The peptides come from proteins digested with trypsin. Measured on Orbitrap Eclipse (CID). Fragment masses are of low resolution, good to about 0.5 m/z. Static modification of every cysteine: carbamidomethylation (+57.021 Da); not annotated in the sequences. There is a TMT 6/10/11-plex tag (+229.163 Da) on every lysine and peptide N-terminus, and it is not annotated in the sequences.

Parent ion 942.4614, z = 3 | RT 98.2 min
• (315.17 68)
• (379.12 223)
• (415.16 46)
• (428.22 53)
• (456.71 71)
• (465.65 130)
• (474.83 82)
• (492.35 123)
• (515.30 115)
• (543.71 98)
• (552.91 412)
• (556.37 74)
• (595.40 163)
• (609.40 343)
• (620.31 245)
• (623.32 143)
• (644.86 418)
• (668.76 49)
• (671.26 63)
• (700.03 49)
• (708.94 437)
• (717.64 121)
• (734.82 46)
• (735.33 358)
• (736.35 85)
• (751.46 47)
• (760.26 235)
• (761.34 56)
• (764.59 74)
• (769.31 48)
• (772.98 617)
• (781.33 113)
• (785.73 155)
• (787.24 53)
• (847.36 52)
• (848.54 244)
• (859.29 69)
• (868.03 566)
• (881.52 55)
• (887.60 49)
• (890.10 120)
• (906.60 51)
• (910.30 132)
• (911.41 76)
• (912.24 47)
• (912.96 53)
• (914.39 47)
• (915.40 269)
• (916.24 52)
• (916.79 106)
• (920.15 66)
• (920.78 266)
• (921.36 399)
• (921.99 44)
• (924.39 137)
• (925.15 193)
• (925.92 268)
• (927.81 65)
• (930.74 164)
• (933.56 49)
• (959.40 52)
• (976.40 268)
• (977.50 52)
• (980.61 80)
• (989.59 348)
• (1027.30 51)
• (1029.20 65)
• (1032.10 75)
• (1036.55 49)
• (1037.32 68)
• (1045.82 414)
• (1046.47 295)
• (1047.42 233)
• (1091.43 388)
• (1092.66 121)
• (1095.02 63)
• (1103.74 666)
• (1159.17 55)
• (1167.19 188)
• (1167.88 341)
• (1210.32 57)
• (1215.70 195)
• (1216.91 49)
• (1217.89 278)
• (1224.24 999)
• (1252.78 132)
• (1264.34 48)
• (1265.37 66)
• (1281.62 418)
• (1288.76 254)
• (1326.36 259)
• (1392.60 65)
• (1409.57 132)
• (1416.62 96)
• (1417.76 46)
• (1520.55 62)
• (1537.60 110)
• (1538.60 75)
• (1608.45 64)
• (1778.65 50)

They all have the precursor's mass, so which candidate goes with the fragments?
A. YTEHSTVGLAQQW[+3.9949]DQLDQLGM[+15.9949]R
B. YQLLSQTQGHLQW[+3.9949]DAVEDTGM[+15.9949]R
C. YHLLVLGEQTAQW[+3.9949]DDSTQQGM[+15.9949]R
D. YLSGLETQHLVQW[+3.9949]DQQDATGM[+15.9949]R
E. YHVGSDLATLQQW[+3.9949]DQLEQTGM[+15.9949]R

Best fit: A
b and y ions with a match: 37 for A, 7 for B, 8 for C, 10 for D and 10 for E.

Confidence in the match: 0.90
Labelled peaks: b19(2+) 1224.24 | b17(2+) 1103.74 | b12(2+) 772.98 | b13(2+) 868.03 | b11(2+) 708.94 | y10 1281.62 | b10(2+) 644.86 | b16(2+) 1045.82 | b8(2+) 552.91 | y9 1091.43 | y6 735.33 | b15(2+) 989.59 | b9(2+) 609.40 | b18(2+) 1167.88 | b9 1217.89 | b14(2+) 925.92 | y8 976.40 | b21(2+) 1326.36 | b10 1288.76 | y5 620.31 | y7 848.54 | b4 760.26 | y3 379.12 | a3 595.40 | b3 623.32 | y11 1409.57 | b20(2+) 1252.78 | y4 492.35 | y15(2+) 890.10 | y12 1537.60 | b11 1416.62 | y6 13C 736.35 | b6(2+) 474.83 | y12 13C 1538.60 | y11-NH3 1392.60 | b4 13C 761.34 | y8-NH3 959.40 | b5 847.36 | y8 13C 977.50 | y12(2+) 769.31 | b11 13C 1417.76